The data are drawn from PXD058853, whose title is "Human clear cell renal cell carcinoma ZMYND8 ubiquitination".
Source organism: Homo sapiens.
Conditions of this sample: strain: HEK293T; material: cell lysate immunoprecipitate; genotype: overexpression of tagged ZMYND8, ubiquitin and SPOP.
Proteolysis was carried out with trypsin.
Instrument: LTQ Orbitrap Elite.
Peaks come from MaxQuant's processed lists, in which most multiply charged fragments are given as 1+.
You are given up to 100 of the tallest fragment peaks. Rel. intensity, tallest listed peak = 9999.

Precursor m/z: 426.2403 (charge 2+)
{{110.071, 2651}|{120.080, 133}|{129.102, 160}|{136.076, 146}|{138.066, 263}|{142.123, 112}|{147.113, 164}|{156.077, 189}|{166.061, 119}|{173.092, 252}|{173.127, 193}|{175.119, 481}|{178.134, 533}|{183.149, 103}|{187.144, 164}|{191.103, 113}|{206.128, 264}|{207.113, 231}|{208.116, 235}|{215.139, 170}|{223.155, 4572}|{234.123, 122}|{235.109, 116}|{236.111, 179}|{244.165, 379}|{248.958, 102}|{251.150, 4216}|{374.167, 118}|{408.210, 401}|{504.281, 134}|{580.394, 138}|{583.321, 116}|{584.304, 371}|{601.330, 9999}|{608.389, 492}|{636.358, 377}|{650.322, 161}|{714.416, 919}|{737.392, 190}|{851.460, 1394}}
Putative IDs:
1. HLPLSER	0.95
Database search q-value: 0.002 | Observed mass: 850.466 Da | Specificity: one end was not made by the enzyme
What each peak is: 110.071: immonium H; 175.119: y1; 223.155: a2; 251.150: b2; 374.167: y3-NH3; 504.281: y4; 583.321: y5-H2O; 584.304: y5-NH3; 601.330: y5; 714.416: y6